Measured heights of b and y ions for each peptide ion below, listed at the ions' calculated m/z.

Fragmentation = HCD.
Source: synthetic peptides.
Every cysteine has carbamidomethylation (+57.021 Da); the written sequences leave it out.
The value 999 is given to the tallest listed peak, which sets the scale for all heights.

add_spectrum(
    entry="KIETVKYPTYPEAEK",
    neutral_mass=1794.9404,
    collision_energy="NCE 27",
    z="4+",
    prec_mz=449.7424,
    peakList={147.11: (40, "y1+"), 242.19: (20, "b2+"), 276.16: (30, "y2+"), 287.15: (959, "y5++"), 347.19: (140, "y3+"), 354.21: (30, "b9+++"), 368.68: (40, "y6++"), 371.23: (40, "b3+"), 431.76: (120, "b7++"), 472.28: (50, "b4+"), 476.24: (160, "y4+"), 480.28: (50, "b8++"), 530.81: (559, "b9++"), 571.34: (150, "b5+"), 573.29: (999, "y5+"), 612.34: (120, "b10++"), 699.44: (20, "b6+"), 736.35: (40, "y6+"), 862.50: (30, "b7+")}
)

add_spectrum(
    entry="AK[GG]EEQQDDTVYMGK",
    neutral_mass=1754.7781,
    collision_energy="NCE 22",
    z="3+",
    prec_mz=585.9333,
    peakList={204.13: (360, "y2+"), 314.18: (250, "b2+"), 335.17: (250, "y3+"), 350.67: (440, "b5++"), 414.70: (350, "b6++"), 472.21: (250, "b7++"), 498.24: (779, "y4+"), 528.74: (160, "y9++"), 529.72: (200, "b8++"), 572.27: (190, "b4+"), 580.25: (659, "b9++"), 592.77: (70, "y10++"), 597.31: (450, "y5+"), 629.78: (140, "b10++"), 698.35: (460, "y6+"), 700.33: (480, "b5+"), 721.81: (80, "y12++"), 813.38: (659, "y7+"), 928.41: (999, "y8+"), 1056.47: (190, "y9+"), 1159.49: (100, "b9+")}
)

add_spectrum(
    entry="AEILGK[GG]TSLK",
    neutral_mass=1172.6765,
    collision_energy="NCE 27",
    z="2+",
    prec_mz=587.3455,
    peakList={147.11: (60, "y1+"), 201.09: (460, "b2+"), 260.20: (20, "y2+"), 314.17: (450, "b3+"), 347.23: (40, "y3+"), 427.26: (70, "b4+"), 430.76: (90, "y7++"), 448.28: (90, "y4+"), 484.28: (10, "b5+"), 487.31: (300, "y8++"), 551.83: (30, "y9++"), 690.41: (90, "y5+"), 726.41: (20, "b6+"), 747.44: (999, "y6+"), 827.46: (20, "b7+"), 860.52: (719, "y7+"), 914.49: (10, "b8+"), 973.60: (280, "y8+"), 1027.58: (20, "b9+")}
)

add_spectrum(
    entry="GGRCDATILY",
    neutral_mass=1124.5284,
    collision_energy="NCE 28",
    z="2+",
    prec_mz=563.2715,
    peakList={182.08: (300, "y1+"), 295.17: (420, "y2+"), 359.65: (30, "b7++"), 416.19: (90, "b8++"), 472.73: (50, "b9++"), 546.21: (40, "b5+"), 617.25: (30, "b6+"), 718.29: (280, "b7+"), 831.38: (999, "b8+"), 944.46: (240, "b9+")}
)

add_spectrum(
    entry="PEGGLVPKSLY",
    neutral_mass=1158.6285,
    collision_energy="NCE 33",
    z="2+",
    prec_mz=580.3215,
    peakList={182.08: (210, "y1+"), 227.10: (350, "b2+"), 284.12: (100, "b3+"), 295.17: (80, "y2+"), 341.15: (110, "b4+"), 382.20: (30, "y3+"), 433.24: (110, "b9++"), 454.23: (320, "b5+"), 467.27: (10, "y9++"), 489.78: (50, "b10++"), 510.29: (100, "y4+"), 553.30: (370, "b6+"), 607.34: (999, "y5+"), 650.35: (30, "b7+"), 706.41: (120, "y6+"), 778.45: (20, "b8+"), 865.48: (40, "b9+"), 876.52: (30, "y8+"), 933.54: (210, "y9+"), 1062.58: (100, "y10+")}
)